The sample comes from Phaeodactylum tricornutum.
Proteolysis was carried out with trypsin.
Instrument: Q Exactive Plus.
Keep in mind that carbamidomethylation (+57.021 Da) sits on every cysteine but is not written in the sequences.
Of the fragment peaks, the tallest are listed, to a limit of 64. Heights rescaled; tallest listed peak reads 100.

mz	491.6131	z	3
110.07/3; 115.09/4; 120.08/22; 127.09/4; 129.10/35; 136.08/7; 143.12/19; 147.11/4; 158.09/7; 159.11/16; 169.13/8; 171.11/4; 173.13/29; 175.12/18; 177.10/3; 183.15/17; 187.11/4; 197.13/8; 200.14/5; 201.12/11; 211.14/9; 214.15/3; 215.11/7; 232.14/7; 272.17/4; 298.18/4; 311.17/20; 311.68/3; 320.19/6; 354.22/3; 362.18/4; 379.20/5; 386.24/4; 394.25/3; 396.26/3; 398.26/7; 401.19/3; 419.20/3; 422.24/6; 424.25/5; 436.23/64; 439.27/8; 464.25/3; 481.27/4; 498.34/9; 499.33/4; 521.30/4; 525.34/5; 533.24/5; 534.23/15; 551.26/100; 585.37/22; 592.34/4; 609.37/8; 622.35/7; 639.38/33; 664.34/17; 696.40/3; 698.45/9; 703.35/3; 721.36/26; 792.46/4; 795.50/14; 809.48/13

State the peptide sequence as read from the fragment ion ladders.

Precursor at m/z 491.6131 and 3+, hence neutral mass 1471.817 Da.

Reading from the C-terminal end, the y series starts at water plus a proton (19.018):
y1 175.12: +156.10 = R
y2 232.14: +57.02 = G
y3 379.20: +147.06 = F
y4 436.23: +57.03 = G
y5 551.26: +115.03 = perhaps D
y6 664.34: +113.08 = L/I
y7 721.36: +57.02 = G
Whole peptide (MH+) minus the last y ion: 751.46 = an open gap

With a proton (1.007) as the starting point, the b ladder from the N-terminus reads:
b2 201.12: +200.11 = tentatively L/I + S, or T + V, order unknown
b? 525.34: +324.22 = an open gap
b? 639.38: +114.04 = N
b? 809.48: +170.10 = tentatively A + V, or G + L/I, order unknown

b 639.38 plus y 721.36 differs from the neutral mass plus two protons by 113.09 = L/I

Partial sequence: <gap 200.11><gap 324.22>NLGL<gap 115.03>GFGR. L is written for L/I.

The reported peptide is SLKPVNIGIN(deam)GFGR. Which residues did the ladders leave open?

200.11 = SL (calculated 200.116)
324.22 = KPV (calculated 324.216)
115.03 = N(deam) (calculated 115.027)
The whole peptide comes to 1471.815 Da, against 1471.817 measured.

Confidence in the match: 99%
Fragment assignments:
ion	m/z
imm(F)	120.08
IG-CO internal	143.12
y1-NH3+	158.09
PV-CO internal	169.13
IG internal	171.11
a2+	173.13
y1+	175.12
PV internal	197.13
b2+	201.12
y2-NH3+	215.11
y2+	232.14
PVN internal	311.17
b6-NH3++	311.68
b6++	320.19
y3-NH3+	362.18
y3+	379.20
y4-NH3+	419.20
PVNI internal	424.25
y4+	436.23
KPVN internal	439.27
b5+	525.34
y5-NH3+	534.23
y5+	551.26
b6-NH3+	622.35
b6+	639.38
y6+	664.34
y7+	721.36
b8-NH3+	792.46
b8+	809.48